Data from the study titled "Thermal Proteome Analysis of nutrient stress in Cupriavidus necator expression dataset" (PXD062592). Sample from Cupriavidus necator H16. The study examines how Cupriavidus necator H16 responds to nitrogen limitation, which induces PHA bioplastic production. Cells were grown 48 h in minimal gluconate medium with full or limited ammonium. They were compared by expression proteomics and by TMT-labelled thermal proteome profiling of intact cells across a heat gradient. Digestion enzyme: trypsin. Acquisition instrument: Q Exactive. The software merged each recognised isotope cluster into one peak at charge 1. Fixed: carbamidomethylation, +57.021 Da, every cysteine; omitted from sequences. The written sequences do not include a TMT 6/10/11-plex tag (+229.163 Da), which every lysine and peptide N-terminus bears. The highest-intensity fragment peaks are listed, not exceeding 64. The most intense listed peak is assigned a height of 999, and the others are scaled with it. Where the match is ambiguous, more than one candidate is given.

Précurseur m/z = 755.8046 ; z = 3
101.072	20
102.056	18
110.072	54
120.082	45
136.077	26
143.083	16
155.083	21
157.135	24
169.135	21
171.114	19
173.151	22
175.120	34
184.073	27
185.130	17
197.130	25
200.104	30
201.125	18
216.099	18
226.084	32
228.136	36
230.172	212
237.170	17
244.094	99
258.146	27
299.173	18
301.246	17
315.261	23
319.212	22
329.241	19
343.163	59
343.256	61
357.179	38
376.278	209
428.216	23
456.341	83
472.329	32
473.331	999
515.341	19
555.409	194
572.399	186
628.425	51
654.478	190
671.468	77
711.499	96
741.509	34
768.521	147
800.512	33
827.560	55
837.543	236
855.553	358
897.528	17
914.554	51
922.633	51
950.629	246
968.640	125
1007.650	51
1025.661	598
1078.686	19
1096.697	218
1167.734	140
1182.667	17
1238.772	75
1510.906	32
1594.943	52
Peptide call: ILVVGGSLGAAALNEVVPK
ID confidence: 0.99
Molecular formula: C98[13C]8H183N23[15N]2O28; Monoisotopic mass: 2264.3873 Da; Precursor mass error: +2.0 ppm; Explained intensity: 91%; Cleavages seen: 18 of 18; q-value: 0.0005; From protein: UDP-N-acetylglucosamine--N-acetylmuramyl-(pentapeptide) pyrophosphoryl-undecaprenol N-acetylglucosamine transferase (murG, Q0K6M4); Location: 184-202; Order taken from the database: none
Assignments: y2 at 473.331, b9 at 1025.661, b7 at 855.553, b8-H2O at 950.629, b7-H2O at 837.543, b10 at 1096.697, cleaved tag at 230.172, y1 at 376.278, b3 at 555.409, b4 at 654.478, y3 at 572.399, b6 at 768.521, b11 at 1167.734, b8 at 968.640, NE internal at 244.094, b5 at 711.499, b2 at 456.341, y4 at 671.468, b12 at 1238.772, b1 at 343.256, NEV internal at 343.163, a7 at 827.560, b15 at 1594.943, b9-H2O at 1007.650, y6 at 914.554, LNE internal at 357.179, LN internal at 228.136, y5 at 800.512, NE-H2O internal at 226.084, GAA internal at 200.104, GSL internal at 258.146, VP internal at 197.130, AL-CO internal at 157.135, a1 at 315.261, ALNE internal at 428.216, VP-CO internal at 169.135, LG internal at 171.114, b10-H2O at 1078.686, E immonium at 102.056, ALN internal at 299.173, SL internal at 201.125, NE-CO internal at 216.099, y2(2+) at 237.170, y6-NH3 at 897.528, AL internal at 185.130, AA internal at 143.083